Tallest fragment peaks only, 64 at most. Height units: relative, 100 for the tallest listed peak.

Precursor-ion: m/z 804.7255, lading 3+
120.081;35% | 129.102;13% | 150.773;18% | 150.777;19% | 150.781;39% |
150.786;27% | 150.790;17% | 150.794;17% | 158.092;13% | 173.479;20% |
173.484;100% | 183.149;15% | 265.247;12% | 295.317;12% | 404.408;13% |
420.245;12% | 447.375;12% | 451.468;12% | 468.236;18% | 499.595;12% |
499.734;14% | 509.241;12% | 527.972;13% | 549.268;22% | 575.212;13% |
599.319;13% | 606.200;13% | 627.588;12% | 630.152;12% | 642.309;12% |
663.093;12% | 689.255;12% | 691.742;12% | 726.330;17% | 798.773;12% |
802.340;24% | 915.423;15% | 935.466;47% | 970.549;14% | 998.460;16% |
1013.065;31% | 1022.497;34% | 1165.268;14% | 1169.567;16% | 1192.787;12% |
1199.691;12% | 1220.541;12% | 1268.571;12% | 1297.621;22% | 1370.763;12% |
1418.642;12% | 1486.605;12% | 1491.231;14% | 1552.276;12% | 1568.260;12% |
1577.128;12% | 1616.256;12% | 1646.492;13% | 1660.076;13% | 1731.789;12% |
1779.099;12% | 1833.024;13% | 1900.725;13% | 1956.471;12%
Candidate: NAC(+57.02)DVELLTVGAFSPLEGFMNK - fairly high, 90%
PTMs: carbamidomethylation on C3; Molecular formula: C106H166N26O34S2; Mass error: +1.9 ppm; Share of listed intensity explained: 24%; Cleavages seen: 7 of 21; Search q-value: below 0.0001; Protein: sulfate adenylyltransferase (CHLRE_03g203850v5, A0A2K3DZ59); Protein's organism: Chlamydomonas reinhardtii
Annotation: 935.466 y8 | 468.236 y8²⁺ | 1022.497 y9 | 1169.567 y10 | 1297.621 y12 | 689.255 b6 | 802.340 b7 | 915.423 b8 | 129.102 y1-H2O | 998.460 b9-H2O | 158.092 a2 | 120.081 imm. F

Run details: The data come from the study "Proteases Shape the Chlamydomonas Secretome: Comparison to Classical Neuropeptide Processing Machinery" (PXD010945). Material from Chlamydomonas reinhardtii was analysed. Sample details: material: soluble secretome of mating gametes; extract: SDS-PAGE gel slice, tryptic digest. Proteins were proteolysed with trypsin. MS2 spectra: HCD, acquired on Orbitrap Fusion.